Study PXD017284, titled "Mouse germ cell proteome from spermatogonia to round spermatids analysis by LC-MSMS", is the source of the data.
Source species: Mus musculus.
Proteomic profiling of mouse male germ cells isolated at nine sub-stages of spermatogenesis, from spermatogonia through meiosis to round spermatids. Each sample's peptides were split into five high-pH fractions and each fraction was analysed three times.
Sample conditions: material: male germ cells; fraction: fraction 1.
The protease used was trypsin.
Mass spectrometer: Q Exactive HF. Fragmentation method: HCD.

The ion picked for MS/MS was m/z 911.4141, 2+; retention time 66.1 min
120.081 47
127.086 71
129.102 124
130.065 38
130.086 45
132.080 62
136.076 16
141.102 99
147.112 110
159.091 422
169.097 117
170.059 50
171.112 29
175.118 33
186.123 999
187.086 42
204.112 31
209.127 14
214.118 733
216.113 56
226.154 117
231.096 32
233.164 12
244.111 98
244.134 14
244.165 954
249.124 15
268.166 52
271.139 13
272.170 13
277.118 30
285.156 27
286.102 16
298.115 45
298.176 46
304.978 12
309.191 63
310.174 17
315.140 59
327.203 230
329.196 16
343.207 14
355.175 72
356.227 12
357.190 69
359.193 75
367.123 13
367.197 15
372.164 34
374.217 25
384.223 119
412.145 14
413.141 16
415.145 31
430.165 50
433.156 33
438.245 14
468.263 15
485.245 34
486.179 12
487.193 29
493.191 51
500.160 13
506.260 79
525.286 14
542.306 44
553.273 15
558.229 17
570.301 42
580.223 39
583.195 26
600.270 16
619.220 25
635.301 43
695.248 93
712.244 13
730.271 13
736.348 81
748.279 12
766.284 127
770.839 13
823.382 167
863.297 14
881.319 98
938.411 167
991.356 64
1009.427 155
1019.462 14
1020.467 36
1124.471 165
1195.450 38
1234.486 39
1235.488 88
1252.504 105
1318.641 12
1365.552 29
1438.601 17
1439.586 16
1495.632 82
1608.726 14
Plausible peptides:
1) NVLGWQDAN[Deamidated]STEFDPK 99%
Monoisotopic mass: 1820.8217 Da | Error: -4.4 ppm | Matched intensity: 68% | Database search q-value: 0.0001 | Source protein: CTP synthase 1 (Ctps1, P70698) | Position in protein: 412-427 | Organism: Mus musculus | Neutral mass: 1820.814 Da | Residues the ladder does not order: N1-V2, D7-A8
Peak assignments: y1 = 147.11, y2 = 244.17, y3 = 359.19, y4 = 506.26, y5 = 635.30, y6 = 736.35, y7 = 823.38, y8 = 938.41, y10 = 1124.47, y12 = 1438.60, y13 = 1495.63, y14 = 1608.73, b2 = 214.12, b3 = 327.20, b4 = 384.22, b5 = 570.30, y1-18 = 129.10, y1-17 = 130.09, y2-18 = 226.15, b3-18 = 309.19, b3-17 = 310.17, b4-17 = 367.20, b5-17 = 553.27, a2 = 186.12, a4 = 356.23, a5 = 542.31, internal LG = 171.11, internal TE = 231.10, internal EF-28 = 249.12, internal EF = 277.12, internal LGW = 357.19, internal GWQ = 372.16, internal N[Deamidated]STE = 433.16, internal GWQD = 487.19, internal TEFD = 493.19, imm F = 120.08, imm W = 159.09